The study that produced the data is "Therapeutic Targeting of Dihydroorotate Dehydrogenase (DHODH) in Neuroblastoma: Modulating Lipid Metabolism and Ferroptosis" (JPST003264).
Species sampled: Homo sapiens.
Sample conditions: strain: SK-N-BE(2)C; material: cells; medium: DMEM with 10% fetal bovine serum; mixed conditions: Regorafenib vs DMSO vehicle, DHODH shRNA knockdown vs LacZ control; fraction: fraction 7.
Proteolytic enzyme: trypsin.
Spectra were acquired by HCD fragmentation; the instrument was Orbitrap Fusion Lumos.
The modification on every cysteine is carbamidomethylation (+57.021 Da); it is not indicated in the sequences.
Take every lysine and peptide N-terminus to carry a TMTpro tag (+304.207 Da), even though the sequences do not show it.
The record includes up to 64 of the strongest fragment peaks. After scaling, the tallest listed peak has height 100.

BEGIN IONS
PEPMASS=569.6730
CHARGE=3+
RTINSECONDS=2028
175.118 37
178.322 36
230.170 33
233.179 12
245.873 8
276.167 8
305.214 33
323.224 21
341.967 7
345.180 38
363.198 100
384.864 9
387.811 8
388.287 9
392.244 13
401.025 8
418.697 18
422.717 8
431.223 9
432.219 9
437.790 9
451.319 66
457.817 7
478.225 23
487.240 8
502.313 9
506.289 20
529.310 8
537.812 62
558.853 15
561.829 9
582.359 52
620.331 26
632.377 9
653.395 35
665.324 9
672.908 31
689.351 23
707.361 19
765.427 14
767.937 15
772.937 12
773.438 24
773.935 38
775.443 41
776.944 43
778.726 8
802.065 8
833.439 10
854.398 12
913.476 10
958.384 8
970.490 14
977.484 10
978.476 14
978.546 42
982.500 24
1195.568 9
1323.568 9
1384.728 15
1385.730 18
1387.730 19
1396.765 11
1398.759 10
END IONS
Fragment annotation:
y1: 175.118
y2: 276.167
y3: 363.198
y4: 478.225
y7: 833.439
y8: 970.490
b2²⁺: 437.790
b3²⁺: 502.313
b4²⁺: 558.853
b6²⁺: 672.908
whole tag: 305.214
Candidates, best first:
* KHELLN[+0.9840]STR, 99%
Modifications: deamidation on N6
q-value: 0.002
Protein match: General transcription factor II-I (GTF2I, P78347)
Residues: 435-443
Taxon: Homo sapiens
Order not shown by the fragments: none